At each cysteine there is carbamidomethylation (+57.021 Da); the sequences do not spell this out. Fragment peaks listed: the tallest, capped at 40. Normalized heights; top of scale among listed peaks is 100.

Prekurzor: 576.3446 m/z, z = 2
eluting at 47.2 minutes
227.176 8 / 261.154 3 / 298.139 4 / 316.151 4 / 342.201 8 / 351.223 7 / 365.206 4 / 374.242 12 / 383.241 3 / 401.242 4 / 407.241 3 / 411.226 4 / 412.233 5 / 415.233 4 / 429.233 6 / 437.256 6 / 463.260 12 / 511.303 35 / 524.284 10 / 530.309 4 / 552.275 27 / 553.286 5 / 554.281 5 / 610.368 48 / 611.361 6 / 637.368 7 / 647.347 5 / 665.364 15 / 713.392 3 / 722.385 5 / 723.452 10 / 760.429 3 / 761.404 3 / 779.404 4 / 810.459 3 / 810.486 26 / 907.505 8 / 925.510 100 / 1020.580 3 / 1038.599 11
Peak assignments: y3 (261.154) | y4 (374.242) | y5 (511.303) | y6 (610.368) | y7 (723.452) | y8 (810.486) | y9 (925.510) | y9(2+) (463.260) | y10 (1038.599) | b2 (227.176) | b3 (342.201) | b4 (429.233) | y9-18 (907.505) | y10-18 (1020.580) | b4-18 (411.226) | b7-18 (760.429) | a4 (401.242) | internal-IDS-18 (298.139) | internal-IDS (316.151) | internal-VHLG (407.241)
Likeliest peptide: LIDSIVHLGGK, almost certain, 99%
Elemental formula: C52H90N14O15; Precursor mass error: +3.2 ppm; Share of listed intensity explained: 70%; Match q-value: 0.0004; Order not fixed by the main ion series: G9-K11

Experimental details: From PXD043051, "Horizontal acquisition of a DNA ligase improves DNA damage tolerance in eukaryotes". The sample comes from Adineta vaga. Sample conditions: material: whole animal soluble protein extract. Proteolysis was carried out with trypsin. The peptides were measured on timsTOF Pro.